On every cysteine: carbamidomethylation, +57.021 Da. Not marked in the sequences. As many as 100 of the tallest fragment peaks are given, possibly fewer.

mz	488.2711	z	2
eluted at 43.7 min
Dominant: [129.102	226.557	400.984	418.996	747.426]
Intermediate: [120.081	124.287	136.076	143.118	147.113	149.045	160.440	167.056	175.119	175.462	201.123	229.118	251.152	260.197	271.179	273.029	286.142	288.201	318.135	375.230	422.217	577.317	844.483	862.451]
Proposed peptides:
  LDGLTTDLK - 0.99
Intensity explained: 27%
Backbone bonds with an ion: 7 of 8
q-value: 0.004
Neutral mass: 974.528 Da
Stretches of unproven order: none
Matched peaks: y1-H2O 129.102, y1 147.113, a2 201.123, b2 229.118, y2 260.197, b3 286.142, y3 375.230, y5 577.317, y7 747.426, y8 862.451

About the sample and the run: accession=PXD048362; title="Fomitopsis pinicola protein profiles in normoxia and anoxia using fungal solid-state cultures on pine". In terms of species, the sample is from Fomitopsis pinicola. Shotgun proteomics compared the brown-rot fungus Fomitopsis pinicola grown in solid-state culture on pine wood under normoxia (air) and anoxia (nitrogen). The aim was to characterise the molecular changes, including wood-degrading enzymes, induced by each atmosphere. The proteins underwent trypsin digestion. The peptides were measured on Orbitrap Exploris 480.